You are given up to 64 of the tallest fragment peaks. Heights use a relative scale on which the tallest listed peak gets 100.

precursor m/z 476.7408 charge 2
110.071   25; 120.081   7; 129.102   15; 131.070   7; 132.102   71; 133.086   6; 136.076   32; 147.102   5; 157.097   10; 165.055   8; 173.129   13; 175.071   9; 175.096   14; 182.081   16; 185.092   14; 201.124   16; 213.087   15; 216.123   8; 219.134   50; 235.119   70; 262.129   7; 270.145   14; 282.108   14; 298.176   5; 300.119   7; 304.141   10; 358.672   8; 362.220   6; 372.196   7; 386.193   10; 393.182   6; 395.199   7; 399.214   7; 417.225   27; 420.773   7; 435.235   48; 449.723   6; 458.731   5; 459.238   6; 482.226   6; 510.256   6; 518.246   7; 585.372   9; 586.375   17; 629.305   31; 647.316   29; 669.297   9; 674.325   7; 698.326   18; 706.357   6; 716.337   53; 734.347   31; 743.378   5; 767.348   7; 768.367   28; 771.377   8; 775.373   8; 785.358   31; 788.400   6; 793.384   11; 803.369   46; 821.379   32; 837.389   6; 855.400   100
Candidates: {"HPSLPDSSL": "99%"}
Chemical formula: C41H65N11O15 | Calculated monoisotopic mass: 951.4662 Da | Precursor mass error: +0.9 ppm | Share of listed intensity explained: 57% | From protein: Voltage-gated inwardly rectifying potassium channel KCNH7 (KCNH7, Q9NS40) | Residues: 1168-1176 | Species: Homo sapiens | Order not fixed by the main ion series: H1-P2, S3-L4, P5-D6
Assigned peaks:
110.071   25 imm H; 120.081   7 unknown; 129.102   15 unknown; 131.070   7 unknown; 132.102   71 y1; 133.086   6 unknown; 136.076   32 unknown; 147.102   5 unknown; 157.097   10 int(PS-CO); 165.055   8 unknown; 173.129   13 unknown; 175.071   9 int(SS); 175.096   14 unknown; 182.081   16 unknown; 185.092   14 int(PS); 201.124   16 y2-H2O; 213.087   15 int(PD); 216.123   8 unknown; 219.134   50 y2; 235.119   70 b2; 262.129   7 unknown; 270.145   14 unknown; 282.108   14 int(PDS-H2O); 298.176   5 int(PSL); 300.119   7 int(PDS); 304.141   10 b3-H2O; 358.672   8 b7-H2O++; 362.220   6 unknown; 372.196   7 unknown; 386.193   10 unknown; 393.182   6 unknown; 395.199   7 unknown; 399.214   7 unknown; 417.225   27 b4-H2O; 420.773   7 unknown; 435.235   48 b4; 449.723   6 unknown; 458.731   5 unknown; 459.238   6 unknown; 482.226   6 unknown; 510.256   6 int(PSLPD); 518.246   7 y5; 585.372   9 unknown; 586.375   17 unknown; 629.305   31 b6-H2O; 647.316   29 b6; 669.297   9 unknown; 674.325   7 unknown; 698.326   18 unknown; 706.357   6 a7; 716.337   53 b7-H2O; 734.347   31 b7; 743.378   5 unknown; 767.348   7 unknown; 768.367   28 unknown; 771.377   8 unknown; 775.373   8 unknown; 785.358   31 unknown; 788.400   6 unknown; 793.384   11 a8; 803.369   46 b8-H2O; 821.379   32 b8; 837.389   6 unknown; 855.400   100 unknown

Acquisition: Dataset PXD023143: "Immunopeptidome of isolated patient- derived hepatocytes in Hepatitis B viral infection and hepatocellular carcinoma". Sample: Homo sapiens. Protease treatment was omitted before the peptides were measured. Fragment spectra were generated by HCD and measured on Orbitrap Fusion Lumos.